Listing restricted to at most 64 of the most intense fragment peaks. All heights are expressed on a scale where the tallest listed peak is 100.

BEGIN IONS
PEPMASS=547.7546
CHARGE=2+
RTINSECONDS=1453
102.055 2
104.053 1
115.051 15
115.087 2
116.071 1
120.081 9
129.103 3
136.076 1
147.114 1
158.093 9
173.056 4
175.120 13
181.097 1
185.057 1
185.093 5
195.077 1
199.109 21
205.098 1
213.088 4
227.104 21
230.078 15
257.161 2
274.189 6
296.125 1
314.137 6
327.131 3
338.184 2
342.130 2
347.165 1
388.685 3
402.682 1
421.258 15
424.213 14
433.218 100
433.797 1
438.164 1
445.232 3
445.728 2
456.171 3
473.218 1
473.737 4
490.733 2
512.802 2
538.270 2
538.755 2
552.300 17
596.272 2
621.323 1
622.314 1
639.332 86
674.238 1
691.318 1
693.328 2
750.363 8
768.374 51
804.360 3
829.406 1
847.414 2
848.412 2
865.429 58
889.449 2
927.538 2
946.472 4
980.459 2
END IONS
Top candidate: GGDPESMFVR
P(correct): 99%
Elemental formula: C46H71N13O16S; Calculated monoisotopic mass: 1093.4862 Da; Error: +7.7 ppm; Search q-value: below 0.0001; Observed mass: 1093.495 Da; Order not fixed by the main ion series: none
Fragment assignments: imm(E) (102.055), imm(M) (104.053), b2 (115.051), imm(F) (120.081), y1-NH3 (158.093), int. GD (173.056), y1 (175.120), int. DP-CO (185.093), int. PE-CO (199.109), int. DP (213.088), int. PE (227.104), b3 (230.078), y2-NH3 (257.161), y2 (274.189), int. PES-H2O (296.125), int. PES (314.137), b4 (327.131), int. DPE (342.130), y3 (421.258), y7-H2O 2+ (424.213), y7 2+ (433.218), b5-H2O (438.164), b5 (456.171), y8 2+ (490.733), y4 (552.300), y5-H2O (621.323), y5 (639.332), int. PESMFV (691.318), y6-H2O (750.363), y6 (768.374), y7-H2O (847.414), y7-H2O iso1 (848.412), y7 (865.429), y8 (980.459)

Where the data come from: Protease: trypsin. Mass spectrometer: Orbitrap Exploris 480. Fragmentation method: HCD.